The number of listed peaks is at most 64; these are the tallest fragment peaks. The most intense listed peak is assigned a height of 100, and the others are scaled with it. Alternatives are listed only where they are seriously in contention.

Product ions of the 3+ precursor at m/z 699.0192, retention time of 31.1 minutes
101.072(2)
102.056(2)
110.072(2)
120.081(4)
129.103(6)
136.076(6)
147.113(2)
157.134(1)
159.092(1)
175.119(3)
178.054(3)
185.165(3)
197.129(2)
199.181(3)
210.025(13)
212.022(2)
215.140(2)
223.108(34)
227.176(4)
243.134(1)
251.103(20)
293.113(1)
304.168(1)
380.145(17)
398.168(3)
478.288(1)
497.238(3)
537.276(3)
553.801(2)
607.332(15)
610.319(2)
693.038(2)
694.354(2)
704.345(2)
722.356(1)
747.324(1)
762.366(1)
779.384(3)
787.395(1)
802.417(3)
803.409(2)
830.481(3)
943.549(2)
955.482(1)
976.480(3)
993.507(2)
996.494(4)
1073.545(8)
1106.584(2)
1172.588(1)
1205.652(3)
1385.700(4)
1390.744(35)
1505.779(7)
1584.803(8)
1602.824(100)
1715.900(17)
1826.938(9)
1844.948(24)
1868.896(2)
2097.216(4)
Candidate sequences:
- SYELPDGQVITIGDERFR [near certain]
Precursor mass error: -1.2 ppm
Share of listed intensity explained: 80%
Protein match: Actin subfamily protein (ACA1_151070, L8H0N8)
Position in protein: 69-86
Fragment annotation: 175.119 (y1) | 478.288 (y3) | 607.332 (y4) | 304.168 (y4++) | 722.356 (y5) | 779.384 (y6) | 993.507 (y8) | 1106.584 (y9) | 553.801 (y9++) | 1205.652 (y10) | 1390.744 (y12) | 1505.779 (y13) | 1602.824 (y14) | 1715.900 (y15) | 1844.948 (y16) | 251.103 (b2) | 380.145 (b3) | 704.345 (y5-H2O) | 976.480 (y8-NH3) | 1584.803 (y14-H2O) | 1826.938 (y16-H2O) | 223.108 (a2) | 197.129 (int. IT-H2O) | 215.140 (int. IT) | 243.134 (int. EL) | 293.113 (int. YE) | 398.168 (int. PDGQ) | 497.238 (int. PDGQV) | 610.319 (int. PDGQVI) | 101.072 (immonium Q) | 102.056 (immonium E) | 120.081 (immonium F) | 136.076 (immonium Y)

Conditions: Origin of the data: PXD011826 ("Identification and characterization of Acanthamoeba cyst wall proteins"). Sample species: Acanthamoeba castellanii str. Neff. Experimental condition: strain: Neff; material: purified mature cyst walls. Enzymatic digestion was performed using trypsin.